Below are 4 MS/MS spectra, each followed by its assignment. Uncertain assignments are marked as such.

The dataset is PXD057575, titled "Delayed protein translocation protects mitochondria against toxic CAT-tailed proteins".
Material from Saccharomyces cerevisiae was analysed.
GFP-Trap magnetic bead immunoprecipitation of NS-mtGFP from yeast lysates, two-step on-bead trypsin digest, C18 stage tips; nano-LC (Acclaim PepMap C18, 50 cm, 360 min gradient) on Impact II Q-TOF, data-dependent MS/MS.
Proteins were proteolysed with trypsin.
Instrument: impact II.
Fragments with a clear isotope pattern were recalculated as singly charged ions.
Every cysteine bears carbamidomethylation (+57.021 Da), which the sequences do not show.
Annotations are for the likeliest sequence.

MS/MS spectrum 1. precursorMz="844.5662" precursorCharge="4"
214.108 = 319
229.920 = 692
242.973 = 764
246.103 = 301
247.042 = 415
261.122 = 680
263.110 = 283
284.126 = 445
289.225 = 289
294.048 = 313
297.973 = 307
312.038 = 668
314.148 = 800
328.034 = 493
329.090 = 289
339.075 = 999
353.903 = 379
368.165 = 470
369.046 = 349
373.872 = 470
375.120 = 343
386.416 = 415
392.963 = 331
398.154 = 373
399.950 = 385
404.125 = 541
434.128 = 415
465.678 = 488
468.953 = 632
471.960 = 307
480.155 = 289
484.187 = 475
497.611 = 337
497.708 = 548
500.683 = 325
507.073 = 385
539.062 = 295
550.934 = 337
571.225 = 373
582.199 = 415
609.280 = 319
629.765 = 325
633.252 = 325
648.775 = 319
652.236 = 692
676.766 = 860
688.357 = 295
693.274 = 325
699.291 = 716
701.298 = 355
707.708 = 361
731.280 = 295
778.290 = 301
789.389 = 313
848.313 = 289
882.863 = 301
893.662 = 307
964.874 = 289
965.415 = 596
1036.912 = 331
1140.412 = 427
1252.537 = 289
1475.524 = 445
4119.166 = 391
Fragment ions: 633.252: y11^2 | 676.766: y12^2 | 699.291: y6 | 964.874: y18^2 | 1036.912: y20^2 | 1140.412: b11
Possible identities:
- TGSSQSSCCGQYGSGGSQSCSN(+0.98)GQHEYGSCGR | uncertain, 45%
- TGSSQSSCCGQYGSGGSQSCSNGQ(+0.98)HEYGSCGR | outside chance, 10%

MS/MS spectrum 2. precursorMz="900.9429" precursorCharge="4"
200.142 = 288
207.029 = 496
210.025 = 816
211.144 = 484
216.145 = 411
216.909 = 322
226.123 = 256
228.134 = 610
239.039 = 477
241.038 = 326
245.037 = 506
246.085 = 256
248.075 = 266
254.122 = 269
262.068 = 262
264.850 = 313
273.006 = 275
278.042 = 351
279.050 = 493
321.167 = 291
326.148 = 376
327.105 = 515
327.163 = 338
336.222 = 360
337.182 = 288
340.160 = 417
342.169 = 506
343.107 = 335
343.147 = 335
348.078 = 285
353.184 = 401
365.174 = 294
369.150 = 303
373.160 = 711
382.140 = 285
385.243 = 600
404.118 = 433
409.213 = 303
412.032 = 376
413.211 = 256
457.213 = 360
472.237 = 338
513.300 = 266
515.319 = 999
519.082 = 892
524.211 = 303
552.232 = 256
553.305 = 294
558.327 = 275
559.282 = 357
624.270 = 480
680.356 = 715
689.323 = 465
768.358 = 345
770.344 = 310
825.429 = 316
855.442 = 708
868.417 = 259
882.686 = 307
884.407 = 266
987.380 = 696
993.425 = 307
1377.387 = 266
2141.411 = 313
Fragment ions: none made
Possible identities: unidentified

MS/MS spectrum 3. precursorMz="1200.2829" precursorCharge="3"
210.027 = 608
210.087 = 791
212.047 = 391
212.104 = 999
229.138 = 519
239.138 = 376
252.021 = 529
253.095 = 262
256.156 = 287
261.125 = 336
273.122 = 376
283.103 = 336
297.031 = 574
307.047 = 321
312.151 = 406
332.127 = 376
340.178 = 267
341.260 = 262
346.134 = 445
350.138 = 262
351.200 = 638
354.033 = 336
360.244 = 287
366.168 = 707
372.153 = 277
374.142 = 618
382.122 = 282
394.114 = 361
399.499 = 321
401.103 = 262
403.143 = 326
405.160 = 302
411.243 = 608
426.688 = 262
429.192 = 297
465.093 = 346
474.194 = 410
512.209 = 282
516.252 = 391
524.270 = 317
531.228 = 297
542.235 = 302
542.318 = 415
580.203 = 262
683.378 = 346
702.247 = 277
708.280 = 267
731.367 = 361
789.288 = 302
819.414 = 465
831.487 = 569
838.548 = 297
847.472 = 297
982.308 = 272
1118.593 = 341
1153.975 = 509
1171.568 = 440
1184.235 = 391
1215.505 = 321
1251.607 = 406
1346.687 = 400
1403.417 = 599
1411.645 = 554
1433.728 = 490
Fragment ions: 831.487: y7 | 1118.593: y10 | 1251.607: b12 | 1346.687: y12 | 1411.645: b13
Possible identities:
- IPVDDTGLEPDVCIIELGGTVGDIESAPFVEALR with an M+2 precursor | uncertain, 55%

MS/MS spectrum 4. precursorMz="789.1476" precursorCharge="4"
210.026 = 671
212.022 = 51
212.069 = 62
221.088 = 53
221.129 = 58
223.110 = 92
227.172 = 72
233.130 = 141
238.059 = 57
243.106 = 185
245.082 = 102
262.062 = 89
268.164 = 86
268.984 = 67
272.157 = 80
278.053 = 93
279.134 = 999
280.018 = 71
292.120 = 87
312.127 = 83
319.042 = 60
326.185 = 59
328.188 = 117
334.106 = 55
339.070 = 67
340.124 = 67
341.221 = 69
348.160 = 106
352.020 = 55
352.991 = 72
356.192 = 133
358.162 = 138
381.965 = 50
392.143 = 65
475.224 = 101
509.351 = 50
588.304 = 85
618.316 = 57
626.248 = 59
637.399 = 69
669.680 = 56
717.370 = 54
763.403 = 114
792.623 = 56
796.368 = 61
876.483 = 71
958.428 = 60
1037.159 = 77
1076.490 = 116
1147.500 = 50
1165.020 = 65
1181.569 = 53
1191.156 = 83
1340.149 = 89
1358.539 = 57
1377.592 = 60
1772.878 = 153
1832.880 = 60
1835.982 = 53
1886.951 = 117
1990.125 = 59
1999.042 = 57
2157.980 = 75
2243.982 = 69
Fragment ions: 233.130: a2 | 268.164: PVA internal | 279.134: y2 | 341.221: LIN internal | 348.160: b3 | 958.428: b8 | 1377.592: b11 | 1772.878: b15 | 1999.042: b17
Possible identities:
- YPSYGLNYYQQKPVALINNQFLPYPY | uncertain, 60%